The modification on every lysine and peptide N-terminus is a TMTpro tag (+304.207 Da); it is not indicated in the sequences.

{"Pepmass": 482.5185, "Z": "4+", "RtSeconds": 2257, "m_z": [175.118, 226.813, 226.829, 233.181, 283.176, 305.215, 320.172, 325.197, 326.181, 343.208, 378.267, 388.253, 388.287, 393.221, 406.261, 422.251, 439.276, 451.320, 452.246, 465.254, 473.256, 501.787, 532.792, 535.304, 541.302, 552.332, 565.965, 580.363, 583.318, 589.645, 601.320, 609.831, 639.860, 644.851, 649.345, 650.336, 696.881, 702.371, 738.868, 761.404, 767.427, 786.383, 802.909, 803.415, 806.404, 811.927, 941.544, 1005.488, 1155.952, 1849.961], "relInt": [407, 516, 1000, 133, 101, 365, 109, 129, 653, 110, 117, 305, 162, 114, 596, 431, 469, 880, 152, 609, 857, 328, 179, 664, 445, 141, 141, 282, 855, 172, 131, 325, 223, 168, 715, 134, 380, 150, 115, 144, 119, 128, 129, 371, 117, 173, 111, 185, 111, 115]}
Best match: TENLYRHEEK - 99%
PTMs: only the fixed ones
Calculated mass: 1926.0456 Da
Precursor mass error: -0.4 ppm
Bonds covered: 9 of 9
Protein: site-specific DNA-methyltransferase (adenine-specific) (hsdM, Q6MH61)
Organism: Bdellovibrio bacteriovorus
Precursor neutral mass: 1926.045 Da
Order taken from the database: none
Annotated peaks: 451.320 [y1], 583.318 [y6++], 649.345 [b3], 535.304 [b2], 406.261 [b1], 541.302 [b6++], 696.881 [y8++], 305.215 [tag ion], 501.787 [y5++], 609.831 [b7++], 580.363 [y2], 639.860 [y7++], 532.792 [b6-NH3++], 761.404 [y9++], 601.320 [b7-NH3++], 378.267 [a1], 738.868 [b9++], 320.172 [internal YR]

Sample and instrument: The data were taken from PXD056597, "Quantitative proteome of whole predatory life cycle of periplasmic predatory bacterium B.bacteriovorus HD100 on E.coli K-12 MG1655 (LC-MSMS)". Sample from Bdellovibrio bacteriovorus HD100. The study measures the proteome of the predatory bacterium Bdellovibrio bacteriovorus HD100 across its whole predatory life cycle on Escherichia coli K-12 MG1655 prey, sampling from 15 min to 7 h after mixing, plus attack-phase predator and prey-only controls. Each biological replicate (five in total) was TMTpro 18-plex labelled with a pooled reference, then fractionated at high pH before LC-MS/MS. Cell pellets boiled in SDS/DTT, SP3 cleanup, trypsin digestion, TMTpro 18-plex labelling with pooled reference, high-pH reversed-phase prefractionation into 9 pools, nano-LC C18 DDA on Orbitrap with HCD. Sample conditions: strain: HD100 and K-12 MG1655; material: cell pellet; genotype: wild type; medium: Ca/HEPES buffer. The proteins were cleaved with trypsin. Measurements were performed with Orbitrap Fusion Lumos as the instrument.